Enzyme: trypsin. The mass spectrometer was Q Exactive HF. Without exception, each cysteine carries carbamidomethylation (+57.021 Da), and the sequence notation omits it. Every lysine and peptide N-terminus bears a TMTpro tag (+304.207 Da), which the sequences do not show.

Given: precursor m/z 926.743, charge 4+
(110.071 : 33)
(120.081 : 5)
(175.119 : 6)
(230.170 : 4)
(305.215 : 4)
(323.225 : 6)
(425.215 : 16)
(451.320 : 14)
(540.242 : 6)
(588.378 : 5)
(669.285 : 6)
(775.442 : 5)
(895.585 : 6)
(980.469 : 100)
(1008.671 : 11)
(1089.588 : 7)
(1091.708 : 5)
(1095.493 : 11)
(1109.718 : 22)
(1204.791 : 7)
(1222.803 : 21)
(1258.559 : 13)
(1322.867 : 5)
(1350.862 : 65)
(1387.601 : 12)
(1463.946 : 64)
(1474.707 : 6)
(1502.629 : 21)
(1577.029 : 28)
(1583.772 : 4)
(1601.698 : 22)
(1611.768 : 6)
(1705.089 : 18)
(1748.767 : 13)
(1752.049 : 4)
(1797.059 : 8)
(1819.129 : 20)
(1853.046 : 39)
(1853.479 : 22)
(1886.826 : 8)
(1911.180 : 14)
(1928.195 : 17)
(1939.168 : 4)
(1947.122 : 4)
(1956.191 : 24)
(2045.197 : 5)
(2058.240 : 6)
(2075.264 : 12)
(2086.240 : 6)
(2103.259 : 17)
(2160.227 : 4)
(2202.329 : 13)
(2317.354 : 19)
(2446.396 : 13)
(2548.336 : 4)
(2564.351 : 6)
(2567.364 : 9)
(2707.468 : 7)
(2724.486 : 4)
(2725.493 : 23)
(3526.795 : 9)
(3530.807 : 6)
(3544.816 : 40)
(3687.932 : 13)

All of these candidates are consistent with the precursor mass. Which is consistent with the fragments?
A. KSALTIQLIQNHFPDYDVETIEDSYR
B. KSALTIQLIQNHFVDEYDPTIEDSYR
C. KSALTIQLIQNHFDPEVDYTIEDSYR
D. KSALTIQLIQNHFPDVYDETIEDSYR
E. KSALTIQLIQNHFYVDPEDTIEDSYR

Answer: B

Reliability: 99%
Annotated peaks: 980.469 -> y8; 1350.862 -> b7; 1463.946 -> b8; 110.071 -> imm(H); 1577.029 -> b9; 1956.191 -> b12; 1109.718 -> b5; 1601.698 -> y13; 1502.629 -> y12; 1222.803 -> b6; 1819.129 -> b11; 2317.354 -> b15; 1705.089 -> b10; 1928.195 -> a12; 2103.259 -> b13; 425.215 -> y3; 2202.329 -> b14; 1748.767 -> y14; 2446.396 -> b16; 1258.559 -> y10; 1387.601 -> y11; 2075.264 -> a13; 1095.493 -> y9; 1008.671 -> b4; 1204.791 -> b6-H2O; 2707.468 -> b18-NH3; 895.585 -> b3; 540.242 -> y4; 2086.240 -> b13-NH3; 669.285 -> y5; 175.119 -> y1; 120.081 -> imm(F); 1322.867 -> a7; 1091.708 -> b5-H2O; 2724.486 -> b18; 1939.168 -> b12-NH3; 305.215 -> tag ion